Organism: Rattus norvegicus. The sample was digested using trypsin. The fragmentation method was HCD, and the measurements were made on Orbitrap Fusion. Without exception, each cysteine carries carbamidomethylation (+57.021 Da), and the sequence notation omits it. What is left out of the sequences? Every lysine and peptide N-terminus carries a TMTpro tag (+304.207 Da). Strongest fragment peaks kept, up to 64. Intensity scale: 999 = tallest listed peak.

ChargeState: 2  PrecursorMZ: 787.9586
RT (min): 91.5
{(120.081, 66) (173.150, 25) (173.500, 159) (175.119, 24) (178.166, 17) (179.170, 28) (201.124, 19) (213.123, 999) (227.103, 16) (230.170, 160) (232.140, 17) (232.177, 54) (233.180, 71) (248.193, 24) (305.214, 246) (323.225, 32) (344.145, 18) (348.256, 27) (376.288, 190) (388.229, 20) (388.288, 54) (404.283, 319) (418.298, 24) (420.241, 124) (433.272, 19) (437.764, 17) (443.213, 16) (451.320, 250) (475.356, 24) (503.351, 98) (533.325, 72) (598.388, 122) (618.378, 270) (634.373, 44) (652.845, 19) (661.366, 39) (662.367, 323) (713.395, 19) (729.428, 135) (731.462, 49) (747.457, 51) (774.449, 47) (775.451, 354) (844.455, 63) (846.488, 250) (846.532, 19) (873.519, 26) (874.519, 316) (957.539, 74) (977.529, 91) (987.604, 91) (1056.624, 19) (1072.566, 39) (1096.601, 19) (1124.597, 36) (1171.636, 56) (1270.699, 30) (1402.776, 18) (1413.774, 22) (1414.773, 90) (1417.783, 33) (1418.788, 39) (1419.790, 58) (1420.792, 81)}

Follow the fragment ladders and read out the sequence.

Neutral precursor mass: 1573.903 Da, from m/z 787.9586 at charge 2+.

Reading from the C-terminal end, the y series starts at water plus a proton (19.018):
y1 451.320: +432.302 = K(+304.21)
y2 598.388: +147.068 = F
y3 729.428: +131.040 = M
y4 844.455: +115.027 = D
y5 957.539: +113.084 = L/I
y6 1072.566: +115.027 = D
y7 1171.636: +99.070 = V
Delta mass, final y ion to intact peptide (MH+): 403.27 = V with the terminal +304.21

Reading from the N-terminal end, the b series starts at a proton (1.007):
b1 404.283: +403.276 = V with the terminal +304.21
b2 503.351: +99.068 = V
b3 618.378: +115.027 = D
b4 731.462: +113.084 = L/I
b5 846.488: +115.026 = D
b6 977.529: +131.041 = M
b7 1124.597: +147.068 = F
What remains between the final b ion and the whole peptide (MH+, less water)? 432.30 = K(+304.21)

With a calculated mass of 1573.903 Da, VVDLDMFK is the matched peptide. Caveat: nothing in these steps tells L from I.

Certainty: near certain
Marked peaks: {"Imm-F": 120.08, "whole tag": 305.21, "int(DLD)": 344.15, "a(1)": 376.29, "b(1)": 404.28, "int(VDLD)": 443.21, "y(1)": 451.32, "a(2)": 475.36, "b(2)": 503.35, "y(2)": 598.39, "b(3)": 618.38, "y(3)": 729.43, "b(4)": 731.46, "y(4)": 844.46, "b(5)": 846.49, "y(5)": 957.54, "b(6)": 977.53, "y(6)": 1072.57, "a(7)": 1096.60, "b(7)": 1124.60, "y(7)": 1171.64}